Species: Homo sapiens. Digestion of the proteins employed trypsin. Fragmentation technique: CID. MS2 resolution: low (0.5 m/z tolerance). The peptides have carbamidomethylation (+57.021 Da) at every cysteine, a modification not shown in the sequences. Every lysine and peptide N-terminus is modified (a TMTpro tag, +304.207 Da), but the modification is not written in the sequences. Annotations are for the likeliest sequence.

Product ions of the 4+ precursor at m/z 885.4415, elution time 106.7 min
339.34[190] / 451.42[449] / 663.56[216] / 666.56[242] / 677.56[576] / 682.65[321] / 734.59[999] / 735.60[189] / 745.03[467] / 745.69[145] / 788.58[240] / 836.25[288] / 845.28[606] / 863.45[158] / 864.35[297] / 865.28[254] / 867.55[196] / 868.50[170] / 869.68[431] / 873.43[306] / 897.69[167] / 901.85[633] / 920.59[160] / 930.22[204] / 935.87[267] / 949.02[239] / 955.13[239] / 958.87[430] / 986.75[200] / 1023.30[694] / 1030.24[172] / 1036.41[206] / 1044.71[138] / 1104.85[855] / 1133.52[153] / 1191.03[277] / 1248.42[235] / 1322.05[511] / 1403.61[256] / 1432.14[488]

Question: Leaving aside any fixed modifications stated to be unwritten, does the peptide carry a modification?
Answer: Yes. Modification entry: oxidation on M17.

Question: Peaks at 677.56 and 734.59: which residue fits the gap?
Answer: The separation is 57.03, consistent with glycine (G) at residue mass 57.02.

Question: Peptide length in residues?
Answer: 22 residues.

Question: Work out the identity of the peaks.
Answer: y4 (734.59), b13++ (1104.85), b12++ (1023.30), b10++ (901.85), b9++ (845.28), y3 (677.56), y20++ or b17++ (1322.05), b19++ (1432.14), b7++ (745.03), y1 (451.42), y12++ or a2 (869.68), b11++ (958.87), b15++ (1191.03), b18++ (1403.61), y9++ (666.56), b8++ (788.58), b16++ (1248.42), b6++ (663.56), y3++ (339.34), y4 M+1 (735.60), y5 or b2 (897.69), b14++ (1133.52), y6 (1044.71)

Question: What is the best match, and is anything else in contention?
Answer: KCVEEAYSLLNEYGDDM(ox)YGPEK (firm, 99%)

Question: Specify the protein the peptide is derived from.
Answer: THUMP domain-containing protein 1 (THUMPD1, Q9NXG2), residues 56 to 77.